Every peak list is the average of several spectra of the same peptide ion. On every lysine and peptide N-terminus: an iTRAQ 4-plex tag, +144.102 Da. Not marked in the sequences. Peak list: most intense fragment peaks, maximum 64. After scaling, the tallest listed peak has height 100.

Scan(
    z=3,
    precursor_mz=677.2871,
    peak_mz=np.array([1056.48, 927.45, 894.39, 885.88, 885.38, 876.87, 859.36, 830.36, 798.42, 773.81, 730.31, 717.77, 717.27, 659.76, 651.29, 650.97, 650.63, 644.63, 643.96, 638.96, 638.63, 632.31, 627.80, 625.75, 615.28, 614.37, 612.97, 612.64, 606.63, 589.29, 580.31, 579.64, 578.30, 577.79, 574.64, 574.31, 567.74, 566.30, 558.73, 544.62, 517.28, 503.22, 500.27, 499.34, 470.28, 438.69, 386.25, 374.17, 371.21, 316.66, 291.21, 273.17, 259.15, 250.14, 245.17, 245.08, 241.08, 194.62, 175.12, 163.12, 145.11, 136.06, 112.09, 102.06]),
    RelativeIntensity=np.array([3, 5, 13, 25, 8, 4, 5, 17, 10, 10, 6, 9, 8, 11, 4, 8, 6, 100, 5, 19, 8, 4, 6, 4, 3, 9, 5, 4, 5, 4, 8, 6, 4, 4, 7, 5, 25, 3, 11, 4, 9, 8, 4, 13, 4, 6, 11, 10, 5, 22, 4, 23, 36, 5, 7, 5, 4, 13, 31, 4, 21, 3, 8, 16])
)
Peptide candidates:
1) QLLDS[+79.9663]DEEEDDEGRR (99%)
Mods: phosphorylation on S5
Chemical formula: C74[13C]3H125N23[15N]O38P
Calculated monoisotopic mass: 2028.8395 Da
Explained intensity: 70%
Taxon: Mus musculus
Order not fixed by the main ion series: D4-D6, G13-R14
Marked peaks:
102.06 → imm. E
112.09 → imm. R-17
145.11 → whole tag
175.12 → y1
194.62 → y3^2+
245.08 → int DE
245.17 → a1
250.14 → y4-18^2+
259.15 → y4^2+
273.17 → b1
316.66 → y5^2+
371.21 → y3-17
374.17 → y6^2+
386.25 → b2
438.69 → y7^2+
499.34 → b3
503.22 → y8^2+
517.28 → y4
558.73 → y9-18^2+
567.74 → y9^2+
615.28 → y5-17
632.31 → y5
644.63 → p-98^3+
659.76 → y11-98^2+
717.27 → y12-98^2+
717.77 → y12-98^2+ M+1
730.31 → y6-17
773.81 → y13-98^2+
798.42 → b6-98
830.36 → y14-98^2+
859.36 → y7-17
927.45 → b7-98

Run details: The sample originates from Mus musculus. Fragmentation: HCD.